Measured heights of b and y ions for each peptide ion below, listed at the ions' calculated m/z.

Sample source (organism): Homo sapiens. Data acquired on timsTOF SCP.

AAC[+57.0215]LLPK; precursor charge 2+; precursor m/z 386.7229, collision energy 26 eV
• 244.166 | 54.2 y(2)
• 303.112 | 94.0 b(3)
• 357.250 | 69.9 y(3)
• 416.196 | 47.4 b(4)
• 470.334 | 100.0 y(4)
• 630.364 | 30.8 y(5)
• 701.401 | 52.6 y(6)

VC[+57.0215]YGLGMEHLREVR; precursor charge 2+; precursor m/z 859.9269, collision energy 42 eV
• 260.106 | 50.6 b(2)
• 274.187 | 100.0 y(2)
• 403.230 | 39.6 y(3)
• 423.170 | 61.0 b(3)
• 480.191 | 59.7 b(4)
• 650.297 | 39.0 b(6)
• 781.337 | 63.0 b(7)
• 809.474 | 39.0 y(6)
• 1047.439 | 14.3 b(9)
• 1459.747 | 14.3 y(12)

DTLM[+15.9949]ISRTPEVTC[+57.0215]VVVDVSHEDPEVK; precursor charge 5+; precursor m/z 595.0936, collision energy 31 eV
• 246.181 | 76.8 y(2)
• 470.722 | 78.9 y(8)(2+)
• 472.277 | 66.2 y(4)
• 477.201 | 35.2 b(4)
• 577.770 | 100.0 y(10)(2+)
• 580.784 | 30.3 b(10)(2+)
• 590.285 | 39.4 b(5)
• 627.304 | 51.4 y(11)(2+)
• 676.838 | 57.0 y(12)(2+)
• 680.842 | 52.1 b(12)(2+)
• 716.346 | 14.8 y(6)
• 726.372 | 62.0 y(13)(2+)
• 760.858 | 55.6 b(13)(2+)
• 806.388 | 57.0 y(14)(2+)
• 833.419 | 50.7 b(7)
• 853.405 | 22.5 y(7)
• 934.466 | 38.0 b(8)
• 940.437 | 9.2 y(8)
• 1019.494 | 45.8 y(18)(2+)
• 1160.562 | 7.0 b(10)

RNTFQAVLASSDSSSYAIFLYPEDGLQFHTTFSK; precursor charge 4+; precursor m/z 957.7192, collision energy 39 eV
• 409.219 | 68.7 b(7)(2+)
• 465.761 | 100.0 b(8)(2+)
• 501.280 | 94.9 b(9)(2+)
• 519.267 | 75.4 b(4)
• 544.796 | 65.2 b(10)(2+)
• 647.326 | 64.4 b(5)
• 718.363 | 21.2 b(6)
• 753.865 | 49.1 y(13)(2+)
• 776.374 | 89.8 b(15)(2+)
• 817.432 | 58.5 b(7)
• 930.516 | 88.1 b(8)
• 965.473 | 89.0 y(16)(2+)
• 1001.553 | 24.6 b(9)

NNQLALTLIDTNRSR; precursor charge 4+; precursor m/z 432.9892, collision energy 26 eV
• 317.175 | 56.5 y(5)(2+)
• 357.152 | 47.1 b(3)
• 374.688 | 59.4 y(6)(2+)
• 431.230 | 100.0 y(7)(2+)
• 470.236 | 24.7 b(4)
• 487.773 | 48.2 y(8)(2+)
• 538.296 | 42.4 y(9)(2+)
• 541.273 | 41.8 b(5)
• 594.838 | 57.1 y(10)(2+)
• 630.357 | 76.5 y(11)(2+)
• 654.357 | 17.1 b(6)
• 748.370 | 7.6 y(6)
• 755.405 | 24.1 b(7)

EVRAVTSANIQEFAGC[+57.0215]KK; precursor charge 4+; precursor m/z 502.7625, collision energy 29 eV
• 275.208 | 11.1 y(2)
• 355.686 | 6.7 y(6)(2+)
• 385.219 | 23.4 b(3)
• 420.208 | 21.9 y(7)(2+)
• 435.238 | 10.1 y(3)
• 456.257 | 46.1 b(4)
• 484.237 | 32.0 y(8)(2+)
• 492.260 | 47.3 y(4)
• 540.779 | 42.4 y(9)(2+)
• 555.325 | 100.0 b(5)
• 563.297 | 75.9 y(5)
• 597.800 | 37.9 y(10)(2+)
• 633.319 | 34.2 y(11)(2+)
• 649.839 | 19.2 b(12)(2+)
• 656.373 | 23.9 b(6)
• 676.835 | 16.3 y(12)(2+)
• 710.365 | 54.9 y(6)
• 727.359 | 22.9 y(13)(2+)
• 743.405 | 27.3 b(7)
• 814.442 | 6.7 b(8)
• 839.408 | 32.3 y(7)
• 928.485 | 25.4 b(9)
• 967.467 | 20.4 y(8)
• 1080.551 | 14.8 y(9)
• 1194.594 | 10.3 y(10)

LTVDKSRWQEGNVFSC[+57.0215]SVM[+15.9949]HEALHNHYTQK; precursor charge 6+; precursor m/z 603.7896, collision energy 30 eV
• 376.219 | 35.0 y(3)
• 395.696 | 41.5 y(6)(2+)
• 429.234 | 24.4 b(4)
• 464.225 | 69.1 y(7)(2+)
• 493.775 | 42.8 b(8)(2+)
• 520.767 | 55.8 y(8)(2+)
• 539.282 | 25.8 y(4)
• 556.286 | 51.2 y(9)(2+)
• 557.329 | 20.3 b(5)
• 620.807 | 44.7 y(10)(2+)
• 650.836 | 35.5 b(11)(2+)
• 707.857 | 100.0 b(12)(2+)
• 757.392 | 62.2 b(13)(2+)
• 762.854 | 30.4 y(12)(2+)
• 790.384 | 33.6 y(6)
• 812.388 | 27.2 y(13)(2+)
• 855.904 | 42.8 y(14)(2+)
• 927.443 | 19.8 y(7)
• 935.920 | 38.3 y(15)(2+)
• 979.436 | 32.7 y(16)(2+)
• 1240.607 | 10.6 y(10)
• 1300.664 | 40.1 b(11)

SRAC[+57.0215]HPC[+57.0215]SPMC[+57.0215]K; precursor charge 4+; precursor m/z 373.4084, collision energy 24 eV
• 306.637 | 51.9 b(5)(2+)
• 307.143 | 59.0 y(2)
• 355.164 | 27.6 b(6)(2+)
• 438.184 | 29.5 y(3)
• 475.208 | 43.3 b(4)
• 535.237 | 29.5 y(4)
• 612.267 | 100.0 b(5)
• 622.269 | 20.0 y(5)

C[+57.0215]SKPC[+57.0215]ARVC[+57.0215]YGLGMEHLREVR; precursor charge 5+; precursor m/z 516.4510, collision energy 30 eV
• 248.070 | 89.6 b(2)
• 280.169 | 63.0 y(4)(2+)
• 376.165 | 48.7 b(3)
• 403.230 | 49.3 y(3)
• 405.241 | 81.2 y(6)(2+)
• 473.218 | 50.0 b(4)
• 535.282 | 65.6 y(8)(2+)
• 560.246 | 100.0 b(9)(2+)
• 563.793 | 57.8 y(9)(2+)
• 620.335 | 67.5 y(10)(2+)
• 641.778 | 70.1 b(10)(2+)
• 648.846 | 81.8 y(11)(2+)
• 670.289 | 31.2 b(11)(2+)
• 672.415 | 33.1 y(5)

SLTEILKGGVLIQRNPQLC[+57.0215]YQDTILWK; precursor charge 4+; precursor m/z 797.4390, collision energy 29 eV
• 333.192 | 54.6 y(2)
• 499.798 | 7.1 b(10)(2+)
• 533.782 | 46.1 y(8)(2+)
• 544.298 | 8.5 b(5)
• 556.340 | 100.0 b(11)(2+)
• 676.911 | 69.5 b(13)(2+)
• 775.435 | 17.0 y(6)
• 1038.538 | 38.3 y(16)(2+)

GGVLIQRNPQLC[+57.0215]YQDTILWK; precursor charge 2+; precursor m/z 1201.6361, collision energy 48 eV
• 333.192 | 85.4 y(2)
• 446.276 | 31.2 y(3)
• 559.360 | 100.0 y(4)
• 660.408 | 63.5 y(5)
• 775.435 | 13.5 y(6)
• 838.489 | 88.5 b(8)
• 903.493 | 55.2 y(7)
• 1066.557 | 25.0 y(8)
• 1176.685 | 62.5 b(11)
• 1564.783 | 52.1 y(12)

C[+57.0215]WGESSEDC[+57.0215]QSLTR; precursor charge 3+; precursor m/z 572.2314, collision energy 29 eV
• 195.129 | 6.9 y(3)(2+)
• 276.167 | 25.3 y(2)
• 347.117 | 24.7 b(2)
• 382.690 | 16.0 y(6)(2+)
• 389.251 | 22.4 y(3)
• 404.139 | 12.9 b(3)
• 440.203 | 6.9 y(7)(2+)
• 476.283 | 100.0 y(4)
• 504.724 | 3.6 y(8)(2+)
• 533.181 | 26.2 b(4)
• 548.240 | 6.5 y(9)(2+)
• 604.341 | 70.9 y(5)
• 620.213 | 30.7 b(5)
• 707.245 | 22.3 b(6)
• 764.372 | 34.3 y(6)
• 836.288 | 12.0 b(7)
• 879.399 | 24.9 y(7)
• 951.315 | 18.3 b(8)
• 1008.441 | 4.8 y(8)
• 1095.474 | 4.1 y(9)
• 1111.346 | 3.0 b(9)
• 1182.505 | 3.6 y(10)
• 1311.548 | 3.7 y(11)